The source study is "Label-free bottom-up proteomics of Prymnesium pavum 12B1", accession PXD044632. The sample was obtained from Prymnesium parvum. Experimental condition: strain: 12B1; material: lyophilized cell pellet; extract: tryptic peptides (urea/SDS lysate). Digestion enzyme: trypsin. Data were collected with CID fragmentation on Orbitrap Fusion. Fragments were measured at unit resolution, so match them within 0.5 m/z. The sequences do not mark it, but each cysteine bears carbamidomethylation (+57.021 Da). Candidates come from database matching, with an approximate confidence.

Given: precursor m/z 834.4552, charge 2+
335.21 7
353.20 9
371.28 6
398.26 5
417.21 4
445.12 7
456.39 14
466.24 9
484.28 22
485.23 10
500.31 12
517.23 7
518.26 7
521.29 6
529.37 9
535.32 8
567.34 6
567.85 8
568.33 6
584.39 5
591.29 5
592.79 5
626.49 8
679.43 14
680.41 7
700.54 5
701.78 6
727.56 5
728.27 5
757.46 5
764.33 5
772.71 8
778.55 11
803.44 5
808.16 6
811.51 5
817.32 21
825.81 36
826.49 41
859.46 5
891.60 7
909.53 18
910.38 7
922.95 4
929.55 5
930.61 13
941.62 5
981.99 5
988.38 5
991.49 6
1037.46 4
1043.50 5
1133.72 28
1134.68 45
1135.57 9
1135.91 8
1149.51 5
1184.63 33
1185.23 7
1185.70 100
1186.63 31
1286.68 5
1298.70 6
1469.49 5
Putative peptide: SPSVIPASATMPAAVLR (likely, 80%)
Precursor neutral mass: 1666.896 Da
Fragment assignments:
335.21 7 = ?
353.20 9 = b4-H2O+
371.28 6 = b4+
398.26 5 = ?
417.21 4 = ?
445.12 7 = ?
456.39 14 = a5+ or y9-H2O++
466.24 9 = b5-H2O+
484.28 22 = b5+
485.23 10 = ?
500.31 12 = ?
517.23 7 = ?
518.26 7 = ?
521.29 6 = ?
529.37 9 = y5+
535.32 8 = y11-H2O++
567.34 6 = ?
567.85 8 = ?
568.33 6 = ?
584.39 5 = ?
591.29 5 = ?
592.79 5 = ?
626.49 8 = y6+
679.43 14 = ?
680.41 7 = ?
700.54 5 = ?
701.78 6 = ?
727.56 5 = ?
728.27 5 = ?
757.46 5 = y7+
764.33 5 = ?
772.71 8 = ?
778.55 11 = ?
803.44 5 = ?
808.16 6 = ?
811.51 5 = ?
817.32 21 = ?
825.81 36 = prec-H2O++
826.49 41 = ?
859.46 5 = ?
891.60 7 = ?
909.53 18 = ?
910.38 7 = ?
922.95 4 = ?
929.55 5 = y9+
930.61 13 = ?
941.62 5 = ?
981.99 5 = ?
988.38 5 = ?
991.49 6 = ?
1037.46 4 = ?
1043.50 5 = ?
1133.72 28 = ?
1134.68 45 = ?
1135.57 9 = ?
1135.91 8 = ?
1149.51 5 = ?
1184.63 33 = y12+
1185.23 7 = ?
1185.70 100 = ?
1186.63 31 = ?
1286.68 5 = ?
1298.70 6 = ?
1469.49 5 = ?